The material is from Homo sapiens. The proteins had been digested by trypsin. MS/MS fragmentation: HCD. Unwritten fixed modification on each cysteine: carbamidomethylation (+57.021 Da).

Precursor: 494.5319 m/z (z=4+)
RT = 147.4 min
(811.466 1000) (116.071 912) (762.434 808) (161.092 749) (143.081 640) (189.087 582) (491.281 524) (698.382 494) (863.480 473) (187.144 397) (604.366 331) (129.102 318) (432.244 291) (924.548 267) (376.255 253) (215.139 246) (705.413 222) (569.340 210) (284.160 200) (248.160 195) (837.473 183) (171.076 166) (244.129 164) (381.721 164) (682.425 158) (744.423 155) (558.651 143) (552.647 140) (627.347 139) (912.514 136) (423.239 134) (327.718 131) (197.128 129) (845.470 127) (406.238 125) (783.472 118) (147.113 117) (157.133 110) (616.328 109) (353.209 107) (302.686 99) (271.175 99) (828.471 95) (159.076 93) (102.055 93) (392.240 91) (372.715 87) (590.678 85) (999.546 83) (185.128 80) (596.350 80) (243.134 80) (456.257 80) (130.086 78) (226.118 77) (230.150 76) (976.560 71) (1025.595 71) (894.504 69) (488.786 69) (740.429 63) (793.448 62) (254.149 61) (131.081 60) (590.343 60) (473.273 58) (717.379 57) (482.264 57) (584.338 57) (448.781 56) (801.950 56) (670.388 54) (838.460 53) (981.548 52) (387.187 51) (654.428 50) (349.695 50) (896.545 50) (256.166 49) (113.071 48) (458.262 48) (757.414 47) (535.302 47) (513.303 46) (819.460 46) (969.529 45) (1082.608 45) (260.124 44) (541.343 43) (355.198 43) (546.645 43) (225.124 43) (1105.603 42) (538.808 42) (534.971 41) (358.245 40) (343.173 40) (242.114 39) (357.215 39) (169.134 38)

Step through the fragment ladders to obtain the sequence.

Charge 4+ and m/z 494.5319 put the neutral mass of the precursor at 1974.098 Da.

From a start of water plus a proton (19.018), the y ions read from the C-terminal end:
y1 147.113: +128.095 = K
y2 248.160: +101.047 = T
y3 376.255: +128.095 = K
y4 491.281: +115.026 = D
y5 604.366: +113.085 = L/I
y6 705.413: +101.047 = T
y7 762.434: +57.021 = G
y8 863.480: +101.046 = T
y9 976.560: +113.080 = L/I
y10 1105.603: +129.043 = E
From the last y ion to the whole peptide (MH+): 869.50 = unidentified residues

The b series goes from the N-terminus, and its starting value is a proton (1.007):
b2 189.087: +188.080 = maybe G + M, or S + T; order not shown
b(n) 757.414: +568.327 = unidentified residues
b(n) 999.546: +242.132 = maybe E + L/I, or K + N; order not shown

From b 757.414, y 1105.603 and the neutral mass: 113.10 = L/I

Together the steps give {188.080}{568.327}LELTGTLDKTK, with each open stretch written as its mass. Each L may be isoleucine.

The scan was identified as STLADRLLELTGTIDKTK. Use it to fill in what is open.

- ST: calculated 188.080, observed 188.080
- LADRL: calculated 568.333, observed 568.327
Peptide mass: 1974.100 Da (calculated).

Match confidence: 0.99
Marked peaks:
102.055	imm. E
116.071	y2-17^2+
129.102	y1-18
130.086	y1-17
131.081	internal TG-28
147.113	y1
157.133	internal LA-28
159.076	internal TG
161.092	a2
171.076	b2-18
185.128	internal LA
187.144	internal TL-28
189.087	b2
197.128	internal TL-18
215.139	internal TL
225.124	internal LE-18
230.150	y2-18
242.114	internal TGT-18
243.134	internal LE
244.129	internal DK
248.160	y2
260.124	internal TGT
284.160	b3-18
302.686	y5^2+
343.173	internal ADR
353.209	y6^2+
355.198	b4-18
357.215	internal IDK
358.245	y3-18
372.715	y7-18^2+
376.255	y3
381.721	y7^2+
387.187	internal GTID
423.239	y8-18^2+
432.244	y8^2+
456.257	internal LADR
458.262	internal TIDK
473.273	y4-18
488.786	y9^2+
491.281	y4
534.971	y14^3+
535.302	y14^3+ isotope
558.651	y15^3+
596.350	y16^3+
604.366	y5
705.413	y6
744.423	y7-18
757.414	b7
762.434	y7
793.448	y14-17^2+
801.950	y14^2+
828.471	y15-18^2+
837.473	y15^2+
845.470	y8-18
863.480	y8
976.560	y9
999.546	b9
1105.603	y10